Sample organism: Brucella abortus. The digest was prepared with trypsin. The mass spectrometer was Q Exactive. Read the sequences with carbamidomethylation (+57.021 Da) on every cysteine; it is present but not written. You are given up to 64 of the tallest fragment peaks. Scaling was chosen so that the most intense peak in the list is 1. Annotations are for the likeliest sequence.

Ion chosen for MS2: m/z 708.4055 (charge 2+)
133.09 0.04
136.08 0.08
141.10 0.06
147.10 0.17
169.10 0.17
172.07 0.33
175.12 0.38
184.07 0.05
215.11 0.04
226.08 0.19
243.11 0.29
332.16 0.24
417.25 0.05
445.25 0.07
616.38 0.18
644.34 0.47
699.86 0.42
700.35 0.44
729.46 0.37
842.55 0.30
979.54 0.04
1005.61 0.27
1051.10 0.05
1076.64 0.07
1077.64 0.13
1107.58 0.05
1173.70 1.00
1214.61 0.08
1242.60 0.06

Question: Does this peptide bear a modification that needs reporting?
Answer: No modification to report.

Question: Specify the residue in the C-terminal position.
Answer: R (arginine).

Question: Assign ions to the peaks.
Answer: Imm-Y = 136.08 | int(AP-CO) = 141.10 | int(AP) = 169.10 | b2 = 172.07 | y1 = 175.12 | a3 = 215.11 | b3-NH3 = 226.08 | b3 = 243.11 | int(PAY) = 332.16 | int(PAYI) = 445.25 | y6 = 616.38 | y7 = 729.46 | y8 = 842.55 | y9 = 1005.61 | y10 = 1076.64 | y11 = 1173.70

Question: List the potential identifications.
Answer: NGAPAYILSALGIR, 99%

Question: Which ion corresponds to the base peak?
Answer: The m/z 1173.70 peak is y11, meaning the last 11 residues (PAYILSALGIR), charge 1+.

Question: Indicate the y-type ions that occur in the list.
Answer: y1, y6, y7, y8, y9, y10 and y11.

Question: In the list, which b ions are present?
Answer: b2 and b3.